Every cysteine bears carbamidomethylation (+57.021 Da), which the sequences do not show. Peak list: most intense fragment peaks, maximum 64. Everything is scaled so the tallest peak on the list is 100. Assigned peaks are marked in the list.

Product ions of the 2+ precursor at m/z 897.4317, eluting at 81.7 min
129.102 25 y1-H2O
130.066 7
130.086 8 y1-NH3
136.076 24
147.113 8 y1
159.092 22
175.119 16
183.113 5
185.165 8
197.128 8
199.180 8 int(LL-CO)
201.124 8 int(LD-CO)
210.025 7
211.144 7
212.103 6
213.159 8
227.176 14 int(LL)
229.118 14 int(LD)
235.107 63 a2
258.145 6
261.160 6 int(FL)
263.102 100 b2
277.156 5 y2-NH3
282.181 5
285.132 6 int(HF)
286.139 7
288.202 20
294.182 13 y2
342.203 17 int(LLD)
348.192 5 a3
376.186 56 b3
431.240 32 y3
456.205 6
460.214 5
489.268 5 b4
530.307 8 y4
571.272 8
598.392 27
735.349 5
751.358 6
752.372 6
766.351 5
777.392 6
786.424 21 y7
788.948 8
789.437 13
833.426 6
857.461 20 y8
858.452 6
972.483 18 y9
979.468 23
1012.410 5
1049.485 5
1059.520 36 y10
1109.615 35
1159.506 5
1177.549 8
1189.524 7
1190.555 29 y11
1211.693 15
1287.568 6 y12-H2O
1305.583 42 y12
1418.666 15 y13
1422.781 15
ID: DFLLDMSDAGAQVHFK (very high)
Modified residues: none
Precursor mass error: +1.9 ppm
Cleavages seen: 12 of 15
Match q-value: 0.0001
Order taken from the database: D1-F2, G10-Q12

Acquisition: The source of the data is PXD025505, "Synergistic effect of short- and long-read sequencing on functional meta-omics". Experimental condition: organism: human gut metagenome; material: feces; clinical group: healthy; extract: protein fraction from sequential DNA/RNA/protein extraction, in-gel tryptic digest. Digestion: trypsin. Instrument of acquisition: Q Exactive HF.